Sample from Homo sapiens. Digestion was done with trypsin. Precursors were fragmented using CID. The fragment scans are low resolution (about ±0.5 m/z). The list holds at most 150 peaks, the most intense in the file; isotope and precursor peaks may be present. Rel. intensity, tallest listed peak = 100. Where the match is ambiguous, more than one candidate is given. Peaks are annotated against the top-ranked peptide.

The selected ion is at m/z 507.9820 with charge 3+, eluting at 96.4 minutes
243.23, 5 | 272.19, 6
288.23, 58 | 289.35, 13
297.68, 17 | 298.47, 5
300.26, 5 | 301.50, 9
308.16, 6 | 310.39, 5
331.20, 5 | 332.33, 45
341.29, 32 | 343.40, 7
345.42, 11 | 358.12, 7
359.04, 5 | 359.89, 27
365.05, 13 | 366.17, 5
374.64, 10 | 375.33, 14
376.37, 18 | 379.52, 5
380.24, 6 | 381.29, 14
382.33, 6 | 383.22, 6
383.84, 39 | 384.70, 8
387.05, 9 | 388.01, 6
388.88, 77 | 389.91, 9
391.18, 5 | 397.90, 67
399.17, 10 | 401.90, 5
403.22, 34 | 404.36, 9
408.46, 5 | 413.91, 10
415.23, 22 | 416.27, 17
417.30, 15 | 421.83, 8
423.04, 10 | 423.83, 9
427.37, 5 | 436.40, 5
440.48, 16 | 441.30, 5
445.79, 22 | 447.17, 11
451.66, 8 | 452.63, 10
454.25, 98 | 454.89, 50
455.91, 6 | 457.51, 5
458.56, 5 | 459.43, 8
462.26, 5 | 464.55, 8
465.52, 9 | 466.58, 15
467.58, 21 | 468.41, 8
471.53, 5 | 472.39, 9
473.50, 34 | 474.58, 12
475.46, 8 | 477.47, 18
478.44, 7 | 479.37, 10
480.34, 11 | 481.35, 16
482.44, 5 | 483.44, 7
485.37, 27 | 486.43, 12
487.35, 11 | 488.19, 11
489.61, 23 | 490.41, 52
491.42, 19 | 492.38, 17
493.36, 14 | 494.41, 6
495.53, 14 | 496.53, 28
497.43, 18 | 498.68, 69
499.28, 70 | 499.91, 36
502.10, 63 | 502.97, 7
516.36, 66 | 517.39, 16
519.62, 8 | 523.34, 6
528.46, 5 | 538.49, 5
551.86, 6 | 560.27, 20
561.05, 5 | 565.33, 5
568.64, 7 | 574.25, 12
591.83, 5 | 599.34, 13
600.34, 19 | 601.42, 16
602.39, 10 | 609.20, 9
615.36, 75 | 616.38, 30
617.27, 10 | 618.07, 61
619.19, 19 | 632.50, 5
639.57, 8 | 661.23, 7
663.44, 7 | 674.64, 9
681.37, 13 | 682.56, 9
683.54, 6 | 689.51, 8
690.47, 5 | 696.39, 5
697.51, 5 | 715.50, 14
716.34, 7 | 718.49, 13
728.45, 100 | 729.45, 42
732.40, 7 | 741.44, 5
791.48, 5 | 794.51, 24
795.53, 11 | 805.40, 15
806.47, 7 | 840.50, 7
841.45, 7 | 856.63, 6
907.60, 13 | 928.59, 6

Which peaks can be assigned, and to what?
288.23 y2 +LR, 403.22 y3 +D, 516.36 y4 +L, 615.36 y5 +V, 308.16 y5^2, 728.45 y6 +L, 928.59 y8 +SI, 480.34 b2 +[TMT6plex]-HL, 297.68 b3^2 +N, 681.37 b4 +S, 341.29 b4^2, 794.51 b5 +I, 397.90 b5^2, 907.60 b6 +L, 454.25 b6^2, 618.07 b9^2 +VLD, 674.64 b10^2 +L, 462.26 b2-H2O, 388.88 b5-H2O^2, 502.10 precursor-H2O^3, 404.36 y3+i, 517.39 y4+i, 616.38 y5+i, 729.45 y6+i, 795.53 b5+i

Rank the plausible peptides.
{"[TMT6plex]-HLNSILVLDLR": "secure, 99%"}

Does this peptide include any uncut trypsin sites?
Zero missed sites.